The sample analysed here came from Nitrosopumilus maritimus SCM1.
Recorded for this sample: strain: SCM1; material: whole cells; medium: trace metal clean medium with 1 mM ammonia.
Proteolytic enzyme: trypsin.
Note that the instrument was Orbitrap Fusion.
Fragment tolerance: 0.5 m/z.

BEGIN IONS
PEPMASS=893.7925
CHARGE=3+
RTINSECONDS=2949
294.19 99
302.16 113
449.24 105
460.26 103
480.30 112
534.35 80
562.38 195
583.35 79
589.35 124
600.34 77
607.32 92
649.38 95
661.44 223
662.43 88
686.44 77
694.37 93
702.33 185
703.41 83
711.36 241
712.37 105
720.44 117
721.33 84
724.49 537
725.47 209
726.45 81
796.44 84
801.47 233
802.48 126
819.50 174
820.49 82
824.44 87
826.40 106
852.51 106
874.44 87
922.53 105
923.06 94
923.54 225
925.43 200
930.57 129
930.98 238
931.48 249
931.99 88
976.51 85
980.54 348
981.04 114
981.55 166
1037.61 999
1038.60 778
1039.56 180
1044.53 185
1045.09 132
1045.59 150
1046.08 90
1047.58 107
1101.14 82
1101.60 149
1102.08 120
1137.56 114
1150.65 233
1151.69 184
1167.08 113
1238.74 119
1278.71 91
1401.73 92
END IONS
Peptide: GTPGFFIVGPDGQQQIGGAQPFSVFK
Probability correct: 0.99
Also possible: none close
PTMs: none | Molecular formula: C125H183N31O35 | Matched intensity: 52% | Backbone bonds with an ion: 14 of 25 | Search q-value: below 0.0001 | Organism: Nitrosopumilus maritimus | Precursor neutral mass: 2678.356 Da | Stretches of unproven order: G1-F5, G9-D11, G12-Q14, P21-F22, S23-V24, F25-K26
Explained peaks: 1037.61 (y10), 1038.60 (y10+i), 724.49 (y6), 980.54 (y9), 930.98 (y18^2), 801.47 (b8-H2O), 1150.65 (y11), 923.54 (y8), 725.47 (y6+i), 1151.69 (y11+i), 819.50 (b8), 802.48 (b8-H2O+i), 589.35 (b6-H2O), 720.44 (b7), 480.30 (y4), 852.51 (y7), 460.26 (b5), 294.19 (y2), 607.32 (b6), 1401.73 (b14), 1278.71 (y12), 796.44 (y15^2), 820.49 (b8+i)